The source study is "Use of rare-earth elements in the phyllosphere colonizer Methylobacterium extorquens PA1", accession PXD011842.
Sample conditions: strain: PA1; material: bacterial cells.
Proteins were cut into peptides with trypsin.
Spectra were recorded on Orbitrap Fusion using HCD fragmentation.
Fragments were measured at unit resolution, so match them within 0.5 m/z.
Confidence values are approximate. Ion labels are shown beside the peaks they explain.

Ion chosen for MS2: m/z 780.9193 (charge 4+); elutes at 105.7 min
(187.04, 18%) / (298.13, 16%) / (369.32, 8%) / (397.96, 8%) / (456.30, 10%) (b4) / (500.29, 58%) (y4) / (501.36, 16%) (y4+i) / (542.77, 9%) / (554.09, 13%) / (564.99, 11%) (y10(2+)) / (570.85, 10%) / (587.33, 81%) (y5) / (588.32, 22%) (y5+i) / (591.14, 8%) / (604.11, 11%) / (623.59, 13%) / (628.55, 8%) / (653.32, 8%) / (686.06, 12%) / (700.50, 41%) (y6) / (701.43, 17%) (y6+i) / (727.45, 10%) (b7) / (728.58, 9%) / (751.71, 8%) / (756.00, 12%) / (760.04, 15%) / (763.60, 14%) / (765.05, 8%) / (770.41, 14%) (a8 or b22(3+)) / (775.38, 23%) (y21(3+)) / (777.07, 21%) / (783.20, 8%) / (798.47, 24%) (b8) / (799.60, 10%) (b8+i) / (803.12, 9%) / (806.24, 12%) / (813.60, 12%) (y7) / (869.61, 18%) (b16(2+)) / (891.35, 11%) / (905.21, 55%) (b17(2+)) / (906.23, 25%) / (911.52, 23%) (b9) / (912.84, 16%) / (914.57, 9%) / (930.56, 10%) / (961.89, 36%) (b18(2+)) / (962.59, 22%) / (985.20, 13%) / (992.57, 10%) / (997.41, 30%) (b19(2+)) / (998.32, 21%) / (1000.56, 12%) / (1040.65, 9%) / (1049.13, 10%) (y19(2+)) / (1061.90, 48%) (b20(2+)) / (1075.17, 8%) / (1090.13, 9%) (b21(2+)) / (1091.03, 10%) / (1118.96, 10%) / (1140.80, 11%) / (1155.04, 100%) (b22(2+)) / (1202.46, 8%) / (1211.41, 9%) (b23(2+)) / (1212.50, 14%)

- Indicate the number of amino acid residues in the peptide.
  29 residues in total.

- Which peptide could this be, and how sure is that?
  1. RLDAVGDAILDVDDRLALAEGELLSPLDR | 0.99

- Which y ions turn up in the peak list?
  y4, y5, y6, y7, y10, y19 and y21.

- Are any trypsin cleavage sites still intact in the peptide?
  2 (after R1 and R15).

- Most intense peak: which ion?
  The ion b22(2+) accounts for m/z 1155.04: the first 22 residues (RLDAVGDAILDVDDRLALAEGE), charge 2+.

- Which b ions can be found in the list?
  b4, b7, b8, b9, b16, b17, b18, b19, b20, b21, b22 and b23.